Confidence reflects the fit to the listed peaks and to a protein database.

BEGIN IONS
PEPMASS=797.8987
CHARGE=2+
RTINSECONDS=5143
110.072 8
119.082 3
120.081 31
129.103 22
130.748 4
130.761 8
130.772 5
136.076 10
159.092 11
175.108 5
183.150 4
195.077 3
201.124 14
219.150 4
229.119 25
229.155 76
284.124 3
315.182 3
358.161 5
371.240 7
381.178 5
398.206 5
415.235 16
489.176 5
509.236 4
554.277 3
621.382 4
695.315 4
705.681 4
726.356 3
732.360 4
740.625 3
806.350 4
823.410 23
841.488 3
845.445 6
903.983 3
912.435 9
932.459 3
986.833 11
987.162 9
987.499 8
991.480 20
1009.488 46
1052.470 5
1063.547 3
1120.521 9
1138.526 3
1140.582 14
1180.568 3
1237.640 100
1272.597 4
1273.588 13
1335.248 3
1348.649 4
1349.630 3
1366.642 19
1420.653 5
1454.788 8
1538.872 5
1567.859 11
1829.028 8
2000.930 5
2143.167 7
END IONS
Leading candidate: VEEPPADQWKWPI (99%)
Calculated mass: 1593.7827 Da
Mass error: +0.1 ppm
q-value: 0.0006
Protein's organism: Homo sapiens
Measured neutral mass: 1593.783 Da
Assigned peaks: 1237.640 y10 | 229.155 y2 | 229.119 b2 | 1366.642 b11 | 415.235 y3 | 201.124 a2 | 1140.582 y9 | 159.092 imm W | 358.161 b3 | 381.178 PPAD internal | 1052.470 b9 | 695.315 PPADQW internal | 1348.649 b11-H2O | 509.236 PPADQ internal | 732.360 b12^2+ | 1349.630 b11-NH3 | 726.356 PADQWK internal | 1180.568 b10 | 284.124 PAD internal | 315.182 WK internal

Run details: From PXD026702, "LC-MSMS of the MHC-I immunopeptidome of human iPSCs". Origin (species): Homo sapiens. Sample conditions: strain: Fibro-iPSC; material: cells; treatment: untreated; extract: MHC class I immunoprecipitation (W6/32). Protease treatment was omitted before the peptides were measured. Recorded on Q Exactive HF.